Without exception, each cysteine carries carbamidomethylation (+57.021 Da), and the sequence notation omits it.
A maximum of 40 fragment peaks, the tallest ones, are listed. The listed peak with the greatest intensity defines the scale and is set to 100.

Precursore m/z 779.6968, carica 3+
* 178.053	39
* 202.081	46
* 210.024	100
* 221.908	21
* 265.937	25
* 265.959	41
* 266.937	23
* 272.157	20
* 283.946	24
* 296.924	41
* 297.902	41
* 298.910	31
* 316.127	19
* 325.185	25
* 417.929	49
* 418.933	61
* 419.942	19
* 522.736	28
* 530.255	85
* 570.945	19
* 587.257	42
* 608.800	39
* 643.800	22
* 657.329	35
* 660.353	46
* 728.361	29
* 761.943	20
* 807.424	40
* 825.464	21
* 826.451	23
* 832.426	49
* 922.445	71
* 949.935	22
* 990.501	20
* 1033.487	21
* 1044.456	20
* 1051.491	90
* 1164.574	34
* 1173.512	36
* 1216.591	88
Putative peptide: AKREGN[+0.9840]ANSDEIEDFGEDIVK - 0.85
Modified residues: deamidation on N6
Elemental formula: C97H153N27O40
Calculated monoisotopic mass: 2336.0768 Da
Mass error: -3.5 ppm
Share of listed intensity explained: 32%
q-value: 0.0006
Precursor neutral mass: 2336.069 Da
Order not shown by the fragments: A1-N6, N8-D10, G16-K21
Annotated peaks: {"b10^2": 522.736, "b11^2": 587.257, "b12^2": 643.800, "b6": 657.329, "y6": 660.353, "b7": 728.361, "y7": 807.424, "y8": 922.445, "y9-18": 1033.487, "y9": 1051.491, "y10": 1164.574, "b11": 1173.512}

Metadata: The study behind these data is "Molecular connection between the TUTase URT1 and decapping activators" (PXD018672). Species: Arabidopsis thaliana. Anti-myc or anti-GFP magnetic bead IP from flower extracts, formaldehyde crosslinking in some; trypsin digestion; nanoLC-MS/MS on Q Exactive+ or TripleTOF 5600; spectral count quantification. Enzyme: trypsin.